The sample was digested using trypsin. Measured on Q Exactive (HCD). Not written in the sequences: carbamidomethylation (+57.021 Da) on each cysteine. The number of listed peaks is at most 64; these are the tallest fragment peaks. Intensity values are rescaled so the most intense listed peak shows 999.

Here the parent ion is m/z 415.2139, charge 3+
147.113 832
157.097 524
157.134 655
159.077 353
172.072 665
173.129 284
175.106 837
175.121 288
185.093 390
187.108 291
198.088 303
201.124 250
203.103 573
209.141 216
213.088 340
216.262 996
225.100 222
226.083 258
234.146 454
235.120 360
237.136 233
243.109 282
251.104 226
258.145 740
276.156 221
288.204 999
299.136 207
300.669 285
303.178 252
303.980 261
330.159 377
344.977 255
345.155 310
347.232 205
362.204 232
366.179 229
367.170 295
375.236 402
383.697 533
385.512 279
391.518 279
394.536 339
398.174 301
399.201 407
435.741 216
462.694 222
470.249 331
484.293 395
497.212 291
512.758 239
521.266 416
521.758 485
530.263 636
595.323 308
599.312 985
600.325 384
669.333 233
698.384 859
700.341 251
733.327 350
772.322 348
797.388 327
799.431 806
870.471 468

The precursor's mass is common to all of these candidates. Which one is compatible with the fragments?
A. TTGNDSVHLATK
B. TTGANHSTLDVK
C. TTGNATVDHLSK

Choice C, TTGNATVDHLSK.

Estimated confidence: confident, 99%
Peak labels:
599.312,y5
698.384,y6
175.106,a2
147.113,y1
799.431,y7
203.103,b2
870.471,y8
234.146,y2
521.266,y10^2
484.293,y4
185.093,b2-H2O
243.109,internal-GNA
512.758,y10-NH3^2
366.179,internal-DHL
435.741,y8^2
347.232,y3